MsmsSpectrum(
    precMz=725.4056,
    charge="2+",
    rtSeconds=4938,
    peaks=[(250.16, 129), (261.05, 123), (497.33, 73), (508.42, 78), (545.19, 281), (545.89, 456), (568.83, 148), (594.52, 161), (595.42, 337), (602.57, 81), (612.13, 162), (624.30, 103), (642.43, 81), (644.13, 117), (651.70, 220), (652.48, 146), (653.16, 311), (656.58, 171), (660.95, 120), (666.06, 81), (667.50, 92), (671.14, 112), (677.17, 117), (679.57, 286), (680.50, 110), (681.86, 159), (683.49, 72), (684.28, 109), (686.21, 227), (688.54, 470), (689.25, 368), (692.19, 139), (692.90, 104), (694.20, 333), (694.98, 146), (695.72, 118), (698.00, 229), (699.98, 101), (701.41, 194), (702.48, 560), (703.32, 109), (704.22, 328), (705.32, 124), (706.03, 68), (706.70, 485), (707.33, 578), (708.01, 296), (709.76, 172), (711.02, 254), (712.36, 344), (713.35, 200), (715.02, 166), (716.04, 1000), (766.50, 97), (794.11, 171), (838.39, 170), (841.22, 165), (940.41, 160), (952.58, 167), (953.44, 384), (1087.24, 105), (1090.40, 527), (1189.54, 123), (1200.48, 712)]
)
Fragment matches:
* 250.16 = y2
* 261.05 = b2
* 497.33 = b4
* 545.89 = y9^2+
* 595.42 = y10^2+
* 612.13 = b5
* 683.49 = b6
* 716.04 = precursor-H2O^2+
* 838.39 = y7
* 953.44 = y8
* 1087.24 = b9
* 1090.40 = y9
* 1189.54 = y10
* 1200.48 = b10
Likeliest peptide: FLVHDAFWALPK(+6.02) (99%)
Modifications: a heavy SILAC label on K12; Elemental formula: C67[13C]6H102N16O15; Precursor mass error: +3.8 ppm; Share of listed intensity explained: 31%; Bonds covered: 7 of 11; Species: Mus musculus; Neutral mass: 1448.797 Da

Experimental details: The sample derives from Mus musculus. Recorded for this sample: strain: TtT/GF; material: cultured cells; silac mix: vehicle (light) and SB431542 TGFβ receptor I inhibitor (heavy); fraction: fraction 14. Digestion: trypsin. The mass spectrometer was LTQ Orbitrap. Fragment m/z values are accurate only to about 0.5.